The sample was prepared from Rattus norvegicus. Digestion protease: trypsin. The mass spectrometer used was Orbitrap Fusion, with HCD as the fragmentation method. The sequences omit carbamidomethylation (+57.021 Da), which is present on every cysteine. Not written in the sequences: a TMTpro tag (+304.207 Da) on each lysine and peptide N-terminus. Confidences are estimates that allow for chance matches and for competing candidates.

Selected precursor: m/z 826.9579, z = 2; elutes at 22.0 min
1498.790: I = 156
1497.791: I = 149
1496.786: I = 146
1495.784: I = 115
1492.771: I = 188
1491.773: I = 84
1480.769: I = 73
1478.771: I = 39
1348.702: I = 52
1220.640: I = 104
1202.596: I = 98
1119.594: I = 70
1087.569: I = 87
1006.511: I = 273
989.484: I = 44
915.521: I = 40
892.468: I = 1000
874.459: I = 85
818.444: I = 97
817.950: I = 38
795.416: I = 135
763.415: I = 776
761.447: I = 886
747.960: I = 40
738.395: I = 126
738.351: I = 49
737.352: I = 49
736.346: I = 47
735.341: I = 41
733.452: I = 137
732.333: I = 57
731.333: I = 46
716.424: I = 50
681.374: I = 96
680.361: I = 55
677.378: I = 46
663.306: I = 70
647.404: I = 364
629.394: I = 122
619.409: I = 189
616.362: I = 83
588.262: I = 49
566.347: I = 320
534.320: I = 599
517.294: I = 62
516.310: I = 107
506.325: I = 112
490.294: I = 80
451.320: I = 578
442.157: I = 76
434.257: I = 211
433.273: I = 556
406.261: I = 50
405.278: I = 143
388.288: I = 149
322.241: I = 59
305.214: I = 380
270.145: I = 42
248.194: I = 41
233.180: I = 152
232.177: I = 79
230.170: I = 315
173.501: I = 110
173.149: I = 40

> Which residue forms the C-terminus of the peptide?
Lysine [K].

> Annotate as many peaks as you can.
451.32 [y1 +K] | 566.35 [y2 +D] | 681.37 [y3 +D] | 738.40 [y4 +G] | 795.42 [y5 +G] | 892.47 [y6 +P] | 1006.51 [y7 +N] | 1119.59 [y8 +I] | 1220.64 [y9 +T] | 433.27 [b1 +Q] | 534.32 [b2 +T] | 647.40 [b3 +I] | 761.45 [b4 +N] | 915.52 [b6 +PG] | 1087.57 [b8 +GD] | 1202.60 [b9 +D] | 874.46 [y6-H2O] | 989.48 [y7-NH3] | 516.31 [b2-H2O] | 517.29 [b2-NH3] | 629.39 [b3-H2O] | 405.28 [a1] | 506.33 [a2] | 619.41 [a3] | 733.45 [a4] | 817.95 [precursor-H2O^2] | 818.44 [precursor-NH3^2] | 442.16 [int PGGDD] | 305.21 [cleaved tag]

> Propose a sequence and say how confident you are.
QTINPGGDDK (almost certain, 99%)